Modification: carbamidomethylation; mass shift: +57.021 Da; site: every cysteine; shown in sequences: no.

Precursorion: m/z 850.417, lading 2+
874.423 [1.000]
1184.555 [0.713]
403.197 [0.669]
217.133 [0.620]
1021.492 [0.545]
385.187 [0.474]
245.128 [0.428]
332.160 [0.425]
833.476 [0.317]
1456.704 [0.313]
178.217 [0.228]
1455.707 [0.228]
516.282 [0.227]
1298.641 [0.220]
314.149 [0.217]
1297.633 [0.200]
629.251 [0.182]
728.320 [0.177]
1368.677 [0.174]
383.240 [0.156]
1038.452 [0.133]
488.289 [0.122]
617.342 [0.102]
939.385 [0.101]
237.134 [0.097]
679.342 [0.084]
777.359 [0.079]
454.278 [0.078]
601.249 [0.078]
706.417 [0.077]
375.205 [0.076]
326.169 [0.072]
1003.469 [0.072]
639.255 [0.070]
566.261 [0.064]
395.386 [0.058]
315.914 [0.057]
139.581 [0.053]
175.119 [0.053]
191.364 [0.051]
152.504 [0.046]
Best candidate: PFSAIYFPCYAHVK
Probability correct: 99%
Other contenders: none close
Formula: C83H114N18O19S
Bond coverage: 9 of 13
Species: Homo sapiens
Observed mass: 1698.819 Da
Peptide ends: one end was not made by the enzyme
Assigned peaks: 383.240 = y3 | 454.278 = y4 | 617.342 = y5 | 874.423 = y7 | 1021.492 = y8 | 1184.555 = y9 | 1297.633 = y10 | 1368.677 = y11 | 1455.707 = y12 | 245.128 = b2 | 332.160 = b3 | 403.197 = b4 | 516.282 = b5 | 679.342 = b6 | 314.149 = b3-H2O | 385.187 = b4-H2O | 217.133 = a2 | 375.205 = a4 | 488.289 = a5 | 237.134 = HV internal | 629.251 = PCYAH internal | 728.320 = PCYAHV internal | 1298.641 = y10 isotope | 1456.704 = y12 isotope

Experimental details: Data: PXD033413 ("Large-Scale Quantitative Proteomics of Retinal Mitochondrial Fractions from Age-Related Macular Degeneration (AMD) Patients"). Taxonomy: Homo sapiens. Protease for the digest: trypsin. The mass spectrometer was Orbitrap Fusion Lumos.